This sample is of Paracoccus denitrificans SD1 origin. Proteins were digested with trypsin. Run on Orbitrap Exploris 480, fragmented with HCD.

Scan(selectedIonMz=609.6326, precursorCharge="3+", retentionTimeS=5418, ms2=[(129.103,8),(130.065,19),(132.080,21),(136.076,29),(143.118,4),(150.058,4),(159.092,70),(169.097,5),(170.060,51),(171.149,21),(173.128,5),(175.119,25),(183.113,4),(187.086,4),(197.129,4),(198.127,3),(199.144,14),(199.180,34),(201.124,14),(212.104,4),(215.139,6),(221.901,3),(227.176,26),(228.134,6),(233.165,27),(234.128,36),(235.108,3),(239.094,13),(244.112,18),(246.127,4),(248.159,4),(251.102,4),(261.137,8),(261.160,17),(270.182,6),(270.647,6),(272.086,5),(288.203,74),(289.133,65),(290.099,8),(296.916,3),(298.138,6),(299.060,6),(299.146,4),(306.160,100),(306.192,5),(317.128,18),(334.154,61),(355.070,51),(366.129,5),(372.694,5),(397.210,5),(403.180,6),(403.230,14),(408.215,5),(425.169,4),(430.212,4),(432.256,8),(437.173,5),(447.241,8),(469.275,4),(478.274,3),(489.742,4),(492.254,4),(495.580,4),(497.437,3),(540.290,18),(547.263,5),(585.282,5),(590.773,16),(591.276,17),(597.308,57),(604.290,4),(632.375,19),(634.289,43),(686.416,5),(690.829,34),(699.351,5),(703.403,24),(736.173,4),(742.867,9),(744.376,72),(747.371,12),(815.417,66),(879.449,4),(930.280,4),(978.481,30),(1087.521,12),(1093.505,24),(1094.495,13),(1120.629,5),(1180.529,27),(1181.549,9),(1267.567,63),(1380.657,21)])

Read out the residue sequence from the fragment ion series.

Converting the precursor at m/z 609.6326 (3+) to neutral mass gives 1825.876 Da.

Series: y; read from: C-terminus; start: water plus a proton (19.018):
y1 175.119: +156.101 = R
y2 288.203: +113.084 = L/I
y3 403.230: +115.027 = D
y4 540.290: +137.060 = H
y5 597.308: +57.018 = G
y6 744.376: +147.068 = F
y7 815.417: +71.041 = A
y8 978.481: +163.064 = Y
y9 1093.505: +115.024 = D
y10 1180.529: +87.024 = S
y11 1267.567: +87.038 = S
y12 1380.657: +113.090 = L/I
How far from the last y ion to MH+? 446.23 = residues not identified by this step

b series, reading in from the N-terminus, initial value a proton (1.007):
b2 334.154: +333.147 = a gap that fits F + W (order open)
b3 447.241: +113.087 = L/I

Together the steps give (333.147 Da)LLSSDYAFGHDLR, with each open stretch written as its mass. L = Leu or Ile.

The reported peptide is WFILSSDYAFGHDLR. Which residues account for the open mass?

333.147 = WF (calculated 333.148)
Its calculated mass is 1825.879 Da, and the precursor gives 1825.876.

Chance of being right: 99%
Peak identities: immonium Y 136.08 | immonium W 159.09 | int LS-CO 173.13 | y1 175.12 | int LS-H2O 183.11 | int IL-CO 199.18 | int LS 201.12 | int IL 227.18 | int FI-CO 233.17 | int YA 235.11 | int FI 261.16 | y4 2+ 270.65 | int SSD-H2O 272.09 | y2 288.20 | int SSD 290.10 | a2 306.16 | b2 334.15 | int SDY 366.13 | y6 2+ 372.69 | int LSSD 403.18 | y3 403.23 | y7 2+ 408.22 | b3 447.24 | y8 2+ 489.74 | y4 540.29 | y9 2+ 547.26 | y10 2+ 590.77 | y10 2+ isotope 591.28 | y5 597.31 | y11 2+ 634.29 | y12 2+ 690.83 | y6 744.38 | y13 2+ 747.37 | y7 815.42 | y8 978.48 | y9 1093.51 | y10 1180.53 | y11 1267.57 | y12 1380.66